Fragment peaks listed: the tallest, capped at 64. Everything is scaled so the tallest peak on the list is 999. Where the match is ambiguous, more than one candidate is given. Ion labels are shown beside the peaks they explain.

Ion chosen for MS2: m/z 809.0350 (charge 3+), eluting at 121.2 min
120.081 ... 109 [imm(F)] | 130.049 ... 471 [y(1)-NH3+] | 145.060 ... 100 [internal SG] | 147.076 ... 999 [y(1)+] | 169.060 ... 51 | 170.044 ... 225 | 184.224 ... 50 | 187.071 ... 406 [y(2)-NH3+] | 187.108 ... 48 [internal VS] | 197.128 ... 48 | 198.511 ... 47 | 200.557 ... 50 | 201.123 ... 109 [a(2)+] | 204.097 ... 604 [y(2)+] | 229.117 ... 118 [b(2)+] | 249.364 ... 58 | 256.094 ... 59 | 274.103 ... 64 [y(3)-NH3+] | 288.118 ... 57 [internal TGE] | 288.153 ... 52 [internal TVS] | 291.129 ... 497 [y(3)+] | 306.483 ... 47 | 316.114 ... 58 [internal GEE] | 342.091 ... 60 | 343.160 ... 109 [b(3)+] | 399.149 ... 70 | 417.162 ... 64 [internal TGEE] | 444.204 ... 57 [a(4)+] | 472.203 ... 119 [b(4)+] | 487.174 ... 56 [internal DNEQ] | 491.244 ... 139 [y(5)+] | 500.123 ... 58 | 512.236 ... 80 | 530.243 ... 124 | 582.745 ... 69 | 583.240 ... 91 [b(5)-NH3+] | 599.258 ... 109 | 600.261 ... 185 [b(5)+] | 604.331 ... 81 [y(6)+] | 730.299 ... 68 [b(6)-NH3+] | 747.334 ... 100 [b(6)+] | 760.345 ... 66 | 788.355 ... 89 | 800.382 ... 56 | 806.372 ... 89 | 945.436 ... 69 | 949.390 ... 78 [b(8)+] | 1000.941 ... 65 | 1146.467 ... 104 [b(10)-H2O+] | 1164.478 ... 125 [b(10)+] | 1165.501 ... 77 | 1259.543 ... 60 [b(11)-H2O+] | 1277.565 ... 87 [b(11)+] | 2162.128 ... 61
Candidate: IDNEQFSDNTLQTGEELTVSGQ, probability 0.99
Elemental formula: C100H157N27O43 | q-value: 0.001 | From protein: Ammonia monooxygenase subunit B (amoB, A0A060HVN7) | Precursor neutral mass: 2424.083 Da | Peptide ends: one end was not made by the enzyme

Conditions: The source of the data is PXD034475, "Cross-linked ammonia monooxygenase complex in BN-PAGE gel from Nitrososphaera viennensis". Sample origin: Nitrososphaera viennensis EN76. Sample details: strain: EN76; material: membrane protein complex (ammonia monooxygenase band); treatment: DSSO cross-linking; medium: freshwater medium with ammonium chloride and pyruvate, continuous culture; extract: DDM membrane extract, BN-PAGE band 7. The proteins underwent trypsin digestion. The peptide ions were fragmented by HCD; the mass spectrometer was Q Exactive HF.